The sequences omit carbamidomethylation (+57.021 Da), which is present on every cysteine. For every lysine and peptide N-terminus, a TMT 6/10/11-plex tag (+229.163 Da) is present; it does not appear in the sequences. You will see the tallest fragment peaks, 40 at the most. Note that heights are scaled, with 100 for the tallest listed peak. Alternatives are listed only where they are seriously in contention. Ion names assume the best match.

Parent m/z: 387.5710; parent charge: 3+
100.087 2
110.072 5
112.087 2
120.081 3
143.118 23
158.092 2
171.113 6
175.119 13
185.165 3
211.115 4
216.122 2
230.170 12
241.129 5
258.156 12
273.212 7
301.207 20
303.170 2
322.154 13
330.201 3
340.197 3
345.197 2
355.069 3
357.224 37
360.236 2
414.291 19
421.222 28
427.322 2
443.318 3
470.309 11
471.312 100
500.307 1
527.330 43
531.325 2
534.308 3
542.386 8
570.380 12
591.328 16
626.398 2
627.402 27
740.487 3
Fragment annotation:
imm(R-NH3): 112.087
int. LG-CO: 143.118
y1-NH3: 158.092
int. LG: 171.113
y1: 175.119
y3 2+: 211.115
tag ion: 230.170
y2-CH4SO: 258.156
a1: 273.212
b1: 301.207
y2: 322.154
y3-CH4SO: 357.224
b2: 414.291
y3: 421.222
a3: 443.318
y4-CH4SO: 470.309
b3: 471.312
y5-CH4SO: 527.330
y4: 534.308
a4: 542.386
b4: 570.380
y5: 591.328
y6-CH4SO: 626.398
b5: 627.402
b6: 740.487
First choice: ALGVGLVM[Oxidation]R [very high, 99%]
Modifications: oxidation on M8
Elemental formula: C48[13C]4H94N13[15N]O13S
Calculated monoisotopic mass: 1159.6950 Da
Precursor error: -3.3 ppm
Share of listed intensity explained: 92%
From protein: Fatty acid binding protein (FABP, F1B289)
Residues: 22-30
Order not fixed by the main ion series: none

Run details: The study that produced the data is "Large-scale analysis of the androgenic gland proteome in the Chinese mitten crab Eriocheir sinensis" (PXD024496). The sample analysed here came from Eriocheir sinensis. Androgenic glands ground in liquid nitrogen, sonicated in lysis buffer, proteins digested; peptides likely fractionated and analysed by LC-MS/MS on a Q Exactive HF. Sample conditions: material: androgenic gland. Digest: trypsin. The measurements used Q Exactive HF as the mass spectrometer and HCD for fragmentation.